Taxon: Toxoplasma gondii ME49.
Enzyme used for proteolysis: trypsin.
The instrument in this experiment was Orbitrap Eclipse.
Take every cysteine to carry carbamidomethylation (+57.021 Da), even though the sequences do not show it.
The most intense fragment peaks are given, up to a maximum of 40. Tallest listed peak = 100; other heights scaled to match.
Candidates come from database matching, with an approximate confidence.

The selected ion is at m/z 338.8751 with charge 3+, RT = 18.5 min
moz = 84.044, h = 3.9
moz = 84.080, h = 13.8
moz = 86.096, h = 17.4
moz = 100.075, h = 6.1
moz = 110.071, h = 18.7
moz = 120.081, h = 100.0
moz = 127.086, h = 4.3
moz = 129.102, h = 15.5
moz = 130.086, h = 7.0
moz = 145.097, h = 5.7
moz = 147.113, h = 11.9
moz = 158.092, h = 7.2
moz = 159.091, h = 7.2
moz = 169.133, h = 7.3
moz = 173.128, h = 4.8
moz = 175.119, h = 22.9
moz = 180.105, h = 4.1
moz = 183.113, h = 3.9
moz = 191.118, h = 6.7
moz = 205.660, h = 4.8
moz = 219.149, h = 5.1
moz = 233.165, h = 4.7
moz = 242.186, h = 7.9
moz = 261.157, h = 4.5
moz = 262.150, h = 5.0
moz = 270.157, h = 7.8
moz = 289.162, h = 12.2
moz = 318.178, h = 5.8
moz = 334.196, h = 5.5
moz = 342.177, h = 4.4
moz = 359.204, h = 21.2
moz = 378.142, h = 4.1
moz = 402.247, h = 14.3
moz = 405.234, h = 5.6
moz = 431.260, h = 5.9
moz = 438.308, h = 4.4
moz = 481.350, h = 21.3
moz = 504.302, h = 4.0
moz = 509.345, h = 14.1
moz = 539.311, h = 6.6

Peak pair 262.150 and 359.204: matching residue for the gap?
Subtraction gives 97.054, which matches the residue mass of proline (P) (97.053).

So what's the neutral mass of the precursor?
Result 1013.603 Da; calc: (m/z − 1.00728) × 3.

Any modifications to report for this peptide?
No, none.

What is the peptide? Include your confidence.
#1 VKALPFPSR: confident

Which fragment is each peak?
175.119,y1
262.150,y2
359.204,y3
180.105,y3++
509.345,b5
158.092,y1-NH3
342.177,y3-NH3
481.350,a5
84.080,immonium K-NH3
86.096,immonium L/I
120.081,immonium F

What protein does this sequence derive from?
Telomerase reverse transcriptase (TGME49_209650, S8FBR2), residues 4178 to 4186.

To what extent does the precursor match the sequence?
Computed m/z 338.8747, giving +1.2 ppm error.

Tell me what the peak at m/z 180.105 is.
The ion at m/z 180.105 is y3++, corresponding to the last 3 residues (PSR), charge 2+.

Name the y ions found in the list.
y1, y2 and y3.